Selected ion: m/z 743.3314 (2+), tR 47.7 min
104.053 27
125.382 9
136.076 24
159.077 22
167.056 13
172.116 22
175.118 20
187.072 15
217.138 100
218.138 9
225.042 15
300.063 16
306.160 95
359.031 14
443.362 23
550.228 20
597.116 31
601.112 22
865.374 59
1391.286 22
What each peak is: Imm-M 104.053 | Imm-Y 136.076 | a2 159.077 | y1 175.118 | b2 187.072 | y2 306.160 | y4 550.228 | y7 865.374
Best match: DATGYIVTDEDMR
Est. probability: 90%
Elemental formula: C61H96N16O25S
Monoisotopic mass: 1484.6453 Da
Matched intensity: 49%
Bonds covered: 5 of 12
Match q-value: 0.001
From protein: Thioredoxin reductase (HMPREF9195_00376, A0AA87NSJ0)
Location: 277-289
Order not shown by the fragments: D1-A2, T3-I6, V7-D9, E10-D11

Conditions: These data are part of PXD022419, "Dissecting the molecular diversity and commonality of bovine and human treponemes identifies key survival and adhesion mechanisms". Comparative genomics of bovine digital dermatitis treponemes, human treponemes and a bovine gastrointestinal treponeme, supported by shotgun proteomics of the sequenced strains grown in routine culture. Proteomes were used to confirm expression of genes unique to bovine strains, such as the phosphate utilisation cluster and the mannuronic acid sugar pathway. Sample details: material: cell pellet. The protease here was trypsin. Instrument = Q Exactive.